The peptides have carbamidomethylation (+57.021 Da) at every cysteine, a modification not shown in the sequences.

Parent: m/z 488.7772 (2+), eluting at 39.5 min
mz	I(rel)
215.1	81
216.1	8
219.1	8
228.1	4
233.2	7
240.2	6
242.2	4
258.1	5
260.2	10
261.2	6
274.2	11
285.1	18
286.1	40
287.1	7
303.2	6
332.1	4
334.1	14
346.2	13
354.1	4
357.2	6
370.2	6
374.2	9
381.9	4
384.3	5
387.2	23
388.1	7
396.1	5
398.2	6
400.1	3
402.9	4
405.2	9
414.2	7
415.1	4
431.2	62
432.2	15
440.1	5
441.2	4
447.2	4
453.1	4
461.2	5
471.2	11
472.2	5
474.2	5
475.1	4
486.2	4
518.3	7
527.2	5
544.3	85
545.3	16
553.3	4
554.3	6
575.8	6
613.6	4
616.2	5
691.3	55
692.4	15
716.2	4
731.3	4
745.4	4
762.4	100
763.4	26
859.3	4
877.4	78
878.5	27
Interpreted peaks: 215.1 -> b2 | 242.2 -> y2-H2O | 258.1 -> a3 | 260.2 -> y2 | 286.1 -> b3 | 346.2 -> y6(2+) | 357.2 -> y3-NH3 | 374.2 -> y3 | 405.2 -> a4 | 414.2 -> y4-NH3 | 431.2 -> y4 | 432.2 -> y4+i | 544.3 -> y5 | 545.3 -> y5+i | 691.3 -> y6 | 692.4 -> y6+i | 745.4 -> y7-NH3 | 762.4 -> y7 | 763.4 -> y7+i | 859.3 -> y8-H2O | 877.4 -> y8 | 878.5 -> y8+i
Putative peptide: VDAFLGNLK (prob. 99%)
Mods: none
Chemical formula: C45H73N11O13
Calculated mass: 975.5389 Da
Bond coverage: 7 of 8
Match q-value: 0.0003
Protein match: Cystathionine gamma-lyase (mccB, O05394)

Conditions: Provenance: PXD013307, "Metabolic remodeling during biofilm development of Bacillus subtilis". Biological source: Bacillus subtilis subsp. subtilis NCIB 3610 = ATCC 6051 = DSM 10. The sample: strain: NCIB 3610; material: pellicle biofilm cells; time: 28 h. Digested with trypsin. Fragment ions were generated by HCD. Fragments were measured at unit resolution, so match them within 0.5 m/z.